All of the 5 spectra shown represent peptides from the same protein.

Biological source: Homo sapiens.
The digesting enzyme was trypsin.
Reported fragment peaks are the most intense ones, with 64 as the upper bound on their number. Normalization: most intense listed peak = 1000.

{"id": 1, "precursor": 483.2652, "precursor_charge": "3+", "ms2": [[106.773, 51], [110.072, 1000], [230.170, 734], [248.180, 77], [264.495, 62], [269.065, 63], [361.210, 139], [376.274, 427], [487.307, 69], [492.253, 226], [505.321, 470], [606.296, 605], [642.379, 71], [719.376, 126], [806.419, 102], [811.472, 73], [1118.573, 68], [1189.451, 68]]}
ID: [TMT6plex]-MMNLSHEK[TMT6plex] [99%]
Fragment assignments: y1 376.27; y2 505.32; y3 642.38; b1 361.21; b2 492.25; b3 606.30; b4 719.38; b5 806.42; y2-H2O 487.31; Imm-H 110.07; intact tag 230.17

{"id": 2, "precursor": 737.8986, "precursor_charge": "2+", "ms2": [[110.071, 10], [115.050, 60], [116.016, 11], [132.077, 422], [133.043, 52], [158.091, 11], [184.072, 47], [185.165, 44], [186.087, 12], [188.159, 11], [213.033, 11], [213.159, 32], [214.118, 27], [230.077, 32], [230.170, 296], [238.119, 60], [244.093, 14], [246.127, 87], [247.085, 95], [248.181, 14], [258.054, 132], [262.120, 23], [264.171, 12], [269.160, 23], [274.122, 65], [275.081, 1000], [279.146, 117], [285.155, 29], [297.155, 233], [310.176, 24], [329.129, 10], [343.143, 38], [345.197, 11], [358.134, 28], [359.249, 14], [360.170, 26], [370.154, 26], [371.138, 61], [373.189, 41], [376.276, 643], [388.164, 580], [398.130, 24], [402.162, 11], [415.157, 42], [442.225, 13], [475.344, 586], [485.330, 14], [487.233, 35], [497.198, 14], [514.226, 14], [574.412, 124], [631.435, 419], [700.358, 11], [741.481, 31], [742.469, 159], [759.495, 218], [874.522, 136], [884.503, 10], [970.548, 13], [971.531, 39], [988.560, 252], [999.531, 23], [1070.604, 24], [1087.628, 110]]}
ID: NC[Carbamidomethyl]LVNDQGVVK[TMT6plex] [99%]
Fragment assignments: y1 376.28; y2 475.34; y3 574.41; y4 631.44; y5 759.50; y6 874.52; y7 988.56; y8 1087.63; b2 275.08; b3 388.16; b4 487.23; y1-NH3 359.25; y5-NH3 742.47; y7-H2O 970.55; y7-NH3 971.53; y8-NH3 1070.60; b2-NH3 258.05; b3-H2O 370.15; b3-NH3 371.14; a2 247.09; a3 360.17; int(QG-CO) 158.09; int(LV-CO) 185.17; int(QG) 186.09; int(LV) 213.16; int(VN) 214.12; int(ND) 230.08; int(DQ) 244.09; int(C[Carbamidomethyl]L-CO) 246.13; int(C[Carbamidomethyl]L) 274.12; int(QGV) 285.16; int(NDQ) 358.13; int(C[Carbamidomethyl]LV) 373.19; int(NDQG) 415.16; Imm-C(cam) 133.04; intact tag 230.17

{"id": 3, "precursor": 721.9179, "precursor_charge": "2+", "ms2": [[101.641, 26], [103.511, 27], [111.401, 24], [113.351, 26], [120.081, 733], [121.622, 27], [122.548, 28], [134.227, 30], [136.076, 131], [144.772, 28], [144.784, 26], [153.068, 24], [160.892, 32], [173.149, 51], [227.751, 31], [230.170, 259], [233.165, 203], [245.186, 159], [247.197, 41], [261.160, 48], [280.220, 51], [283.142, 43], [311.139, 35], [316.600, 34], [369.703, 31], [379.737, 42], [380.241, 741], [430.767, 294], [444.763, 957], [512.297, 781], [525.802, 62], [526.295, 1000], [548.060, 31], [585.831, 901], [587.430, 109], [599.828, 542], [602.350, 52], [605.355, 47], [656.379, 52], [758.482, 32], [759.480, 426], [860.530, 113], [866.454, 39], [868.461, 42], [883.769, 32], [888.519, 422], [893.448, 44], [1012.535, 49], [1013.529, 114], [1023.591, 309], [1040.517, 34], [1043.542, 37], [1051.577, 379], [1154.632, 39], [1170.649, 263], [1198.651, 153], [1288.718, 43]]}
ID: [TMT6plex]-K[TMT6plex]GDEYFIL [99%]
Fragment assignments: y2 245.19; b1 587.43; b3 759.48; b4 888.52; b4++ 444.76; b5 1051.58; b5++ 526.30; b6 1198.65; b6++ 599.83; a4 860.53; a5 1023.59; a6 1170.65; int(FI-CO) 233.17; int(FI) 261.16; int(YF-CO) 283.14; int(YF) 311.14; Imm-F 120.08; Imm-Y 136.08; intact tag 230.17

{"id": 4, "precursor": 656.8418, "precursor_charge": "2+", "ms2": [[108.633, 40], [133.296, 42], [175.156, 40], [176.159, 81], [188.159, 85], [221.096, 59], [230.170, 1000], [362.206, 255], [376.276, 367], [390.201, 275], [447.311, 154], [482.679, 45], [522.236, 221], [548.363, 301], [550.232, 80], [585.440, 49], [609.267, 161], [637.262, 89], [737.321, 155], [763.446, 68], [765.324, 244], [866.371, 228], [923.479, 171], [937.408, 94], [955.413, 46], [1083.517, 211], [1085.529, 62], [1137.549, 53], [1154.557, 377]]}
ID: [TMT6plex]-C[Carbamidomethyl]C[Carbamidomethyl]SQTAK[TMT6plex] [99%]
Fragment assignments: y1 376.28; y2 447.31; y3 548.36; y5 763.45; y6 923.48; b1 390.20; b2 550.23; b3 637.26; b4 765.32; b5 866.37; b6 937.41; a1 362.21; a2 522.24; a3 609.27; intact tag 230.17

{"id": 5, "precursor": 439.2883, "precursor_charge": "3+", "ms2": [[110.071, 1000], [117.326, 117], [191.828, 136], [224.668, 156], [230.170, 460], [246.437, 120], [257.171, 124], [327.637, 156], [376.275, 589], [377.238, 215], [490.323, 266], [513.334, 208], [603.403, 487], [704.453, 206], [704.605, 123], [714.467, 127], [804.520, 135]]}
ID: [TMT6plex]-FLLTVHK[TMT6plex] [99%]
Fragment assignments: y1 376.28; y2 513.33; y2++ 257.17; b1 377.24; b2 490.32; b3 603.40; b4 704.45; Imm-H 110.07; intact tag 230.17

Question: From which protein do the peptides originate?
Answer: Tyrosine-protein kinase BTK (BTK, Q06187).

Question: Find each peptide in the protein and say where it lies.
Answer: FLLTVHK (30-36), CCSQTAK (154-160), KGDEYFIL (237-244), MMNLSHEK (449-456), NCLVNDQGVVK (526-536).

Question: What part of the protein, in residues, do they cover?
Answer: 41 of its 659 residues (6%).